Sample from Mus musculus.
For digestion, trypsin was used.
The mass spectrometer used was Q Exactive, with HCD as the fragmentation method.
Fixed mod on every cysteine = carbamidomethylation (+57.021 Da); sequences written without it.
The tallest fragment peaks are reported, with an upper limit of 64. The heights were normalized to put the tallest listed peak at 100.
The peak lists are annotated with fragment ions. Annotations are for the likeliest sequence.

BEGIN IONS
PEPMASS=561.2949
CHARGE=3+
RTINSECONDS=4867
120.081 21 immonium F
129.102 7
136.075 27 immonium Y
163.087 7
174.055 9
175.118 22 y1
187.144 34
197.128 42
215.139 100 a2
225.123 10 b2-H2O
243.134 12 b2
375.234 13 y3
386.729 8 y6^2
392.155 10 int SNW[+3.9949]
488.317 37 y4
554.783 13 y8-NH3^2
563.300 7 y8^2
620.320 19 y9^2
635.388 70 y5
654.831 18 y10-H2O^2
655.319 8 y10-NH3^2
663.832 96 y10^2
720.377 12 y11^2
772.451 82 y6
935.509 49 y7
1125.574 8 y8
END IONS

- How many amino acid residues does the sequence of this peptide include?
  13 amino acid residues.

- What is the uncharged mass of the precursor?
  Taking the proton mass 1.00728 off the m/z and then multiplying by 3 gives 1680.863 Da.

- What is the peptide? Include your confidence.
  ELLSNW[+3.9949]YHFLVTR
Posterior probability: 90%
Lower-ranked matches: nothing close

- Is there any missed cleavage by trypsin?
  Zero.

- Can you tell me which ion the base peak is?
  The annotation at m/z 215.139 is a2, which stands for the first 2 residues (EL), charge 1+, minus CO.